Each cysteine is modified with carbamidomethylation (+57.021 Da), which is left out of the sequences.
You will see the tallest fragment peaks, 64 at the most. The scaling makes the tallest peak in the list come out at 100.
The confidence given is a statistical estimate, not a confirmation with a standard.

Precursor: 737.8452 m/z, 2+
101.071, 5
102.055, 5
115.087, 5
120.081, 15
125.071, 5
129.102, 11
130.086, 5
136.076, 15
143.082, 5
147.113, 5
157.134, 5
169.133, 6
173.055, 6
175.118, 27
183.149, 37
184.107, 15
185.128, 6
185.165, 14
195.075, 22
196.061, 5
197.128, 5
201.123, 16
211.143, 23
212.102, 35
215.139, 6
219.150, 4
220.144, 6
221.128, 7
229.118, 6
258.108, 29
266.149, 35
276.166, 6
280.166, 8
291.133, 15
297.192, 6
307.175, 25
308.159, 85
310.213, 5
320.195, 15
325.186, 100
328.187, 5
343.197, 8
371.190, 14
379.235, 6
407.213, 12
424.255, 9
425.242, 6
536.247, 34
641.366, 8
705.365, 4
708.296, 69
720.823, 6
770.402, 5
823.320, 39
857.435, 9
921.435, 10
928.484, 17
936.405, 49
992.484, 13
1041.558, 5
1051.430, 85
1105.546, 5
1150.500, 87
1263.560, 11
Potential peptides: {"NPVVELDGDEMTR": "99%"}
Mods: none; Precursor error: -0.8 ppm; Share of listed intensity explained: 27%; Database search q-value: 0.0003; Stretches of unproven order: N1-P2, V3-E5, G8-D9, E10-M11
Fragment ions: y1 at 175.118, y2 at 276.166, y4 at 536.247, y6 at 708.296, y7 at 823.320, y8 at 936.405, b2 at 212.102, b2-NH3 at 195.075, b9-H2O at 921.435, a2 at 184.107, int(VVE) at 328.187, Imm-E at 102.055

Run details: The protease here was trypsin. The mass spectrometer used for acquisition was Q Exactive. The peak lists were processed by MaxQuant, which moves fragments of known charge to their 1+ m/z.